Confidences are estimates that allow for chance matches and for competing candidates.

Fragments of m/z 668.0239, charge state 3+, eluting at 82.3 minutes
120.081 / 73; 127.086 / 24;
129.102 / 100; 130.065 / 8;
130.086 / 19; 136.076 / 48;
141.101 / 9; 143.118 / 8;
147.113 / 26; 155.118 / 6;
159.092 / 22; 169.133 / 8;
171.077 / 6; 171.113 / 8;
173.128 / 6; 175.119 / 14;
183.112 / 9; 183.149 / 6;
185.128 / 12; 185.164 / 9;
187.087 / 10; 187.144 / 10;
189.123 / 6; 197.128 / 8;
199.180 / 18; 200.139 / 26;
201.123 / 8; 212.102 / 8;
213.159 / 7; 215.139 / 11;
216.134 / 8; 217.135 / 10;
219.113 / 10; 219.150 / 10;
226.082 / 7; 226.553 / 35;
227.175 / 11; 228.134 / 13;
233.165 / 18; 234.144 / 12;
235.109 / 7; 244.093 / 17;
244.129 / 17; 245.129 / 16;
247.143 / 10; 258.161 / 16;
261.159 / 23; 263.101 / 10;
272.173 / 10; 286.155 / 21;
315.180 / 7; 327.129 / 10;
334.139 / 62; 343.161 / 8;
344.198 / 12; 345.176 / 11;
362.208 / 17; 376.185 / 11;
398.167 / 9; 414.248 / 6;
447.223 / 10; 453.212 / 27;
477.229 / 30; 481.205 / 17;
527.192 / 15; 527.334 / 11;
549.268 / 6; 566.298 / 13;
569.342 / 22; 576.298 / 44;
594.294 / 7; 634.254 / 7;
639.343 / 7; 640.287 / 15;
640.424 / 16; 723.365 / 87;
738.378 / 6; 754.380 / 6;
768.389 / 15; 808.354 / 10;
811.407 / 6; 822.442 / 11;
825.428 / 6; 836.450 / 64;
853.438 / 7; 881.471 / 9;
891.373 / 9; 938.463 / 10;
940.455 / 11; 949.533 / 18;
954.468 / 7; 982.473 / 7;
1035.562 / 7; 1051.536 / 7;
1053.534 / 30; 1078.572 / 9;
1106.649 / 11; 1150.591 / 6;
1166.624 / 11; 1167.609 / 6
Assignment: VWKIPNDAEIIFVDQSK
Match confidence: 0.99
Not ruled out: none found
Modifications: none; Mass error: -3.6 ppm; Matched intensity: 41%; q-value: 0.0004; Protein match: Uncharacterized protein (Ferpe_0931, H9UBZ9)
Fragment matches:
120.08,F immonium
129.10,y1-H2O+
130.09,y1-NH3+
147.11,y1+
159.09,W immonium
216.13,y2-H2O+
234.14,y2+
258.16,a2+
286.16,b2+
327.13,internal-PND
343.16,internal-VDQ
345.18,y3-NH3+
398.17,internal-PNDA
414.25,b3+
477.23,y4+
527.33,b4+
576.30,y5+
723.37,y6+
738.38,y13++
836.45,y7+
949.53,y8+
1053.53,b9+
1078.57,y9+
1166.62,b10+

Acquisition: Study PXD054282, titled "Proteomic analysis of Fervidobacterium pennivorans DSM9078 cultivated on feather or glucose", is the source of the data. Sample organism: Fervidobacterium pennivorans DSM 9078. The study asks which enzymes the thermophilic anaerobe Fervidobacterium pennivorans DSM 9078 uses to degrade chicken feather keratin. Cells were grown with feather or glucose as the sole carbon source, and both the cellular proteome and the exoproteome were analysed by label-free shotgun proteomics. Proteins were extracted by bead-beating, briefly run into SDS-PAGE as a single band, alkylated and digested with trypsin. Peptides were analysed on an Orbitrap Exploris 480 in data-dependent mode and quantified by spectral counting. Conditions of this sample: strain: DSM 9078; genome: CP003260. The digesting enzyme was trypsin. Acquisition instrument: Orbitrap Exploris 480.